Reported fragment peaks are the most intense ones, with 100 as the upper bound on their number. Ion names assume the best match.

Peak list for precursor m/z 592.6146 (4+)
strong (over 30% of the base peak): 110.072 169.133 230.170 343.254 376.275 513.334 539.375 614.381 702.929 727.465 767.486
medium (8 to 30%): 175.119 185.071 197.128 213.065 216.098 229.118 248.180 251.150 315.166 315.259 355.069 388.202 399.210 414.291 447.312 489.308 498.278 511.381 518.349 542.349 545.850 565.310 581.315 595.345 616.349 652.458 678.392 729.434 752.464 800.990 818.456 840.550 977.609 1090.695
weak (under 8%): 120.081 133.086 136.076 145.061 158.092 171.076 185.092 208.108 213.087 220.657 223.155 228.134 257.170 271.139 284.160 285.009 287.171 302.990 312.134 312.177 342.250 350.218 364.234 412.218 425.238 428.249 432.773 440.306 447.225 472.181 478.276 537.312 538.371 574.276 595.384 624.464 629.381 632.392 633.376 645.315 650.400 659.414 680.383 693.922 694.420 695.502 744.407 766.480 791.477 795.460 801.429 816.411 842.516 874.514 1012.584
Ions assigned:
110.07	immonium H
145.06	internal SG
169.13	internal PV-28
185.09	internal DP-28
197.13	internal PV
213.09	internal DP
216.10	internal SGA
223.16	internal LH-28
228.13	internal GAV
229.12	internal LD
230.17	whole tag
251.15	internal LH
257.17	y2^2
284.16	internal PVS
315.17	internal VSGA
315.26	a1
343.25	b1
350.22	internal VLH
364.23	y4^2
376.28	y1
412.22	internal PVSGA
425.24	internal PVLD
440.31	b2
489.31	y6^2
511.38	a3
513.33	y2
539.38	b3
545.85	y7^2
595.38	y8^2
614.38	y3
624.46	a4
652.46	b4
659.41	y10^2
693.92	y11-18^2
694.42	y11-17^2
702.93	y11^2
727.47	y4
752.46	y12^2
767.49	b5
800.99	y13^2
840.55	y5
977.61	y6
1090.70	y7
Proposed peptides:
* (+229.16)-LPVLDPVSGAVLHILTHK(+229.16) (firm, 99%)
Calculated mass: 2366.4455 Da; Precursor error: -6.9 ppm; Matched intensity: 66%; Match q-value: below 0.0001; Neutral mass: 2366.429 Da; Residues whose order the peaks leave open: G9-A10
Apparently also in the isolation window: (+229.16)-SLGELISTLNAAK(+229.16) [z=3] - y2 447.31, y3 518.35, b4 616.35, y4 632.39, b5 729.43, b6 842.52

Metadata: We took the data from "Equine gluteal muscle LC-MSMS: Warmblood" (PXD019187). Sample: Equus caballus. Recorded for this sample: strain: Warmblood; material: gluteus medius muscle; mixed groups: myofibrillar myopathy and control horses in one TMT10 set; extract: RIPA buffer protein extract, tryptic peptides. Proteins were cut into peptides with trypsin. Acquisition was done on Q Exactive HF.